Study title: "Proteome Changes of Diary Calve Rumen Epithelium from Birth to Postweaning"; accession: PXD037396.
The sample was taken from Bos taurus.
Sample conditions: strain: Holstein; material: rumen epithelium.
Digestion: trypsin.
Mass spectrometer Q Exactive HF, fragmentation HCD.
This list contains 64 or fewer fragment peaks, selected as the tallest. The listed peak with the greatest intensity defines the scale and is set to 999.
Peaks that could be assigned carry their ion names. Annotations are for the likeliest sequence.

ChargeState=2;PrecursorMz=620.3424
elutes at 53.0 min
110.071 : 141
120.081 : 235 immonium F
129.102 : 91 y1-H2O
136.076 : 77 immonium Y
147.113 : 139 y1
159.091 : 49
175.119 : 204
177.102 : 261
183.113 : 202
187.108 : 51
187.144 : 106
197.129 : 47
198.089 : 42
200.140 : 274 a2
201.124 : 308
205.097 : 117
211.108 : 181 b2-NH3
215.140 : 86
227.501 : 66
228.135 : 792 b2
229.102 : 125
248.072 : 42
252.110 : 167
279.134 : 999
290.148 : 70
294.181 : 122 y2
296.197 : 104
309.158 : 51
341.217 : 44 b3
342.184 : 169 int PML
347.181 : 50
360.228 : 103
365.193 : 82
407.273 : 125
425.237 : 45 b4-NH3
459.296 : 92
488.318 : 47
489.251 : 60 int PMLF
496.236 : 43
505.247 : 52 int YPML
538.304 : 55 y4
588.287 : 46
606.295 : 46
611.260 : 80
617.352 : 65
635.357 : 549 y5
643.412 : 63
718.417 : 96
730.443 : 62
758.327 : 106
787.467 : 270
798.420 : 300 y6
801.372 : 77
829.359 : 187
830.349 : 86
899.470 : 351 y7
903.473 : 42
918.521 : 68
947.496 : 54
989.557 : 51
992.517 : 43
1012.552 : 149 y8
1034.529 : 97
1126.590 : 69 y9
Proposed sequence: LNITYPMLFK
P(correct): 0.99
PTMs: none
Elemental formula: C60H94N12O14S
Calculated mass: 1238.6733 Da
Error: -2.5 ppm
Matched intensity: 41%
Organism: Bos taurus
Measured neutral mass: 1238.670 Da